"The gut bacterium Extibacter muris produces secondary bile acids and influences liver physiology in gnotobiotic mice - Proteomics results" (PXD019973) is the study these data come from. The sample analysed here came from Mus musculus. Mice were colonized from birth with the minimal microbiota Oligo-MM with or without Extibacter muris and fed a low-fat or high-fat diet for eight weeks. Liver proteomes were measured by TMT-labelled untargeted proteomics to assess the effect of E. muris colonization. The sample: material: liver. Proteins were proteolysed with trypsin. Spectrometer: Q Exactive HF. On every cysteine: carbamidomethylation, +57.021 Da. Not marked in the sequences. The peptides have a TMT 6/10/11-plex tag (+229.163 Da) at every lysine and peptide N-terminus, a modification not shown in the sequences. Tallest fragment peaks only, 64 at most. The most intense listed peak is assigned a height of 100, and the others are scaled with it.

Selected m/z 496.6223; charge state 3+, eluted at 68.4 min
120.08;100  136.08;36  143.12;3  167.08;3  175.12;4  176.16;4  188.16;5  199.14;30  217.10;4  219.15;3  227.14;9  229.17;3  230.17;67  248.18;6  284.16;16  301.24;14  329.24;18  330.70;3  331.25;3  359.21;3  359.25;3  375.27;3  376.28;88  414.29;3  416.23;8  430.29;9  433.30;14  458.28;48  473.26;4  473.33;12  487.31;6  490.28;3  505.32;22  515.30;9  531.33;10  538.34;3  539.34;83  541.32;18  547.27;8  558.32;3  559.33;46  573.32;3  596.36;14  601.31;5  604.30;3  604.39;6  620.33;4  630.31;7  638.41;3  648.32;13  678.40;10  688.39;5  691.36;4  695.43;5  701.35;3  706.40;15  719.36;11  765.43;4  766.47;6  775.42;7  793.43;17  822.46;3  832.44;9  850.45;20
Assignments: 120.08 is imm(F); 136.08 is imm(Y); 230.17 is cleaved tag; 301.24 is a1; 329.24 is b1; 359.25 is y1-NH3; 376.28 is y1; 430.29 is a2; 458.28 is b2; 531.33 is a3; 539.34 is y2; 541.32 is b3-H2O; 559.33 is b3; 638.41 is y3; 678.40 is y4-NH3; 688.39 is b4-H2O; 695.43 is y4; 706.40 is b4; 765.43 is y5-NH3; 775.42 is b5-H2O; 793.43 is b5; 822.46 is a6; 832.44 is b6-H2O; 850.45 is b6
Interpretation: VETFSGVYK, probability 0.99
Mods: only the fixed ones; Elemental formula: C64[13C]8H112N12[15N]2O19; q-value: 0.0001; Protein match: Small ribosomal subunit protein eS7 (Rps7, P62082); Species: Mus musculus; Precursor neutral mass: 1486.845 Da